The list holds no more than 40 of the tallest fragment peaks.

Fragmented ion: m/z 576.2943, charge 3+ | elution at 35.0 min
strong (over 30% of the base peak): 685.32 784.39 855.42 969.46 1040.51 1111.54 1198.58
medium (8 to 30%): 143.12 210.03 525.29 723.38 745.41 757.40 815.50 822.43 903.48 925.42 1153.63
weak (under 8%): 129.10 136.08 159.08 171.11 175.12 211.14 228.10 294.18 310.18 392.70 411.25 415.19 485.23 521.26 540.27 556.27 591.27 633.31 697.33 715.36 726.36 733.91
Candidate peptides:
1) GLSSALSAANAVC[Carbamidomethyl]NHVR	very high, 99%
PTMs: carbamidomethylation on C13
Formula: C70H119N25O24S
Calculated mass: 1725.8581 Da
Precursor error: +1.7 ppm
Bond coverage: 11 of 16
Precursor neutral mass: 1725.861 Da
Order taken from the database: G1-L2, S3-L6, H15-V16
What each peak is: 175.12 y_1; 411.25 y_3; 525.29 y_4; 685.32 y_5; 784.39 y_6; 392.70 y_6 2+; 855.42 y_7; 969.46 y_8; 485.23 y_8 2+; 1040.51 y_9; 1111.54 y_10; 556.27 y_10 2+; 1198.58 y_11; 171.11 b_2; 591.27 y_11-NH3 2+; 726.36 y_14-H2O 2+; 143.12 a_2

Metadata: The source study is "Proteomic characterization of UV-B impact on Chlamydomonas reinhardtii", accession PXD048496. The sample material stems from Chlamydomonas reinhardtii. Sample conditions: material: cells, membrane-enriched pellet; treatment: UV-B; time: 16 h; medium: High Salt Medium. The sample was digested using trypsin. Mass spectrometer: Q Exactive HF.